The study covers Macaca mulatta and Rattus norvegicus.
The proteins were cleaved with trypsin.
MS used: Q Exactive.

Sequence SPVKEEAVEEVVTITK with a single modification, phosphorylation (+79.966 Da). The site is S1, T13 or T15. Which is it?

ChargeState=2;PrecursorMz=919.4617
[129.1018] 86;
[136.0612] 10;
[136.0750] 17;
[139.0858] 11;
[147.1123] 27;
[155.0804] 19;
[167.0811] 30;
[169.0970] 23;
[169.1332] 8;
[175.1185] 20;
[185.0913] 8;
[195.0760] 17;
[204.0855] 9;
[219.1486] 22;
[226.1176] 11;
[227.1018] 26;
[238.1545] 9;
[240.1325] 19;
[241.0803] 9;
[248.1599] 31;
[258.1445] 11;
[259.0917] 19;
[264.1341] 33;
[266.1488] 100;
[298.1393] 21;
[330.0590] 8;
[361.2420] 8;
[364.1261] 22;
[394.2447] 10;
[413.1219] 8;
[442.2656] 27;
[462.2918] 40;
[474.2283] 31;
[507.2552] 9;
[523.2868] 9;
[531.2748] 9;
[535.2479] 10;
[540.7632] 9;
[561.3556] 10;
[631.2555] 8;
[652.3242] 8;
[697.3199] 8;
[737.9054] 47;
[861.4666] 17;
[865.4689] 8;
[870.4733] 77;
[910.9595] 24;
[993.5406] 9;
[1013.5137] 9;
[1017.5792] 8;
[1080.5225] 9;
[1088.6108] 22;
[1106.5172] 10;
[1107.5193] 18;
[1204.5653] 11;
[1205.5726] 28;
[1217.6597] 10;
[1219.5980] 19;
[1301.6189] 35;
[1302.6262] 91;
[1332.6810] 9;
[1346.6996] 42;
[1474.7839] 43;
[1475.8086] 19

S1 accounts for y13++ at 737.9054, y12 at 1346.6996 and y13 at 1474.7839, which T13 cannot do. The modification must be on S1, not on T15, to fit y13++ at 737.9054, y12 at 1346.6996 and y13 at 1474.7839. Modification site S1, peptide S(+79.97)PVKEEAVEEVVTITK.

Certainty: 0.99
Interpreted peaks: 129.1018 y1-H2O, 147.1123 y1, 167.0811 b2-H3PO4, 240.1325 KE-H2O internal, 241.0803 EE-H2O internal, 248.1599 y2, 258.1445 KE internal, 259.0917 EE internal, 266.1488 b3-H3PO4, 361.2420 y3, 364.1261 b3, 394.2447 b4-H3PO4, 462.2918 y4, 523.2868 b5-H3PO4, 540.7632 b10-H3PO4++, 561.3556 y5, 652.3242 b6-H3PO4, 737.9054 y13++, 870.4733 precursor-H3PO4++, 1017.5792 y9, 1080.5225 b10-H3PO4, 1088.6108 y10, 1217.6597 y11, 1346.6996 y12, 1474.7839 y13